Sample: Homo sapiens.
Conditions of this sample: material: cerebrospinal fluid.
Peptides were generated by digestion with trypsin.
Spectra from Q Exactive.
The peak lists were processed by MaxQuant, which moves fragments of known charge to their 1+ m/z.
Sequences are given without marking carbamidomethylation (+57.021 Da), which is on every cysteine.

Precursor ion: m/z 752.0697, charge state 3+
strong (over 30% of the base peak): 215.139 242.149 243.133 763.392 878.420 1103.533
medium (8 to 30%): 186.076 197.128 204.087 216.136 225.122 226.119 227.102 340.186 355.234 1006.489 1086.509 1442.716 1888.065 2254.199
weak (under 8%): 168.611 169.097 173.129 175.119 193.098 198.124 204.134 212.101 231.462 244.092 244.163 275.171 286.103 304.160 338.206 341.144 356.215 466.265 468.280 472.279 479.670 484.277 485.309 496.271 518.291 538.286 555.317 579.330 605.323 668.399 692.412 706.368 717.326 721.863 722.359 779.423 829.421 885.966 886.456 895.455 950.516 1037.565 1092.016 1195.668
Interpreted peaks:
198.12  int. PQ-CO
215.14  a2
216.14  int. SK
225.12  b2-H2O
226.12  int. PQ
227.10  int. PE
242.15  int. LQ
243.13  b2
244.09  int. QD
304.16  y2
338.21  b3-H2O
340.19  int. PEL
341.14  int. PQD
355.23  int. LLQ
356.22  b3
466.27  b4-H2O
468.28  int. KPEL
484.28  b4
518.29  y4
605.32  y5
706.37  y6
721.86  y13²⁺
722.36  y13²⁺+i
763.39  y7
829.42  y15²⁺
878.42  y8
885.97  y16²⁺
1006.49  y9
1086.51  y10-NH3
1103.53  y10
1442.72  y13
2254.20  precursor
First choice: ELLQLSKPELPQDGTSTLRE
Probability: 99%
Formula: C97H164N26O35; Theoretical neutral mass: 2253.1852 Da; Precursor mass error: +0.9 ppm; Backbone bonds with an ion: 13 of 19; Observed mass: 2253.187 Da; Cleavage: one end was not made by the enzyme